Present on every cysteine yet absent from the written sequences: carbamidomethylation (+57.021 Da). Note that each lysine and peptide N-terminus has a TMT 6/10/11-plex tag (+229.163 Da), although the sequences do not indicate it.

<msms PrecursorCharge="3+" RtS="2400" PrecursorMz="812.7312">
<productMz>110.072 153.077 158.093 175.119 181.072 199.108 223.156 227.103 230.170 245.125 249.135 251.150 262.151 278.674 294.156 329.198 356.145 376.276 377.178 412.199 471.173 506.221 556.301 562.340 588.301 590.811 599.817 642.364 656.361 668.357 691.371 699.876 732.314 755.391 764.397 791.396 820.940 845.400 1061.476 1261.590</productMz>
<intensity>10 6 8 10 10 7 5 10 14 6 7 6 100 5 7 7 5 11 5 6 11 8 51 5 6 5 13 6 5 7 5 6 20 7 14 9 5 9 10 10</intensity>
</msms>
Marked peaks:
| m/z | ion |
|---|---|
| 175.12 | y(1) +R |
| 262.15 | y(2) +S |
| 377.18 | y(3) +D |
| 506.22 | y(4) +E |
| 732.31 | y(6) +PE |
| 845.40 | y(7) +L |
| 1061.48 | y(9) +SE |
| 1261.59 | y(11) +SI |
| 588.30 | b(8)^2 |
| 158.09 | y(1)-17 |
| 245.13 | y(2)-17 |
| 791.40 | precursor-64^3 |
| 199.11 | internal PT |
| 227.10 | internal EP |
| 356.15 | internal PEE |
| 471.17 | internal PEED |
| 230.17 | cleaved tag |
Peptide: M(+15.99)SREPTLDSISELPEEDSR (fairly confident)
PTMs: oxidation on M1
Elemental formula: C97[13C]4H167N26[15N]O40S
Calculated monoisotopic mass: 2435.1689 Da
Precursor mass error: +1.2 ppm
Intensity explained: 54%
From protein: Obscurin (Obscn, A2AAJ9)
Position in protein: 5698-5716
Organism: Mus musculus
Observed mass: 2435.172 Da
Order not fixed by the main ion series: M1-D8, S9-I10, S11-E12, P14-E15

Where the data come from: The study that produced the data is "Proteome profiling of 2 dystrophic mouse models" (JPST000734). Derived from Mus musculus. Sample conditions: strain: C57BL/6 background; material: tibialis anterior muscle; health: mixed: healthy and Duchenne muscular dystrophy models; time: 80 weeks of age; multiplexed genotypes: wild type, mdx, mdx52 (3 mice each); fraction: IEF fraction 23. Proteolytic enzyme: trypsin. Instrument: Q Exactive, HCD.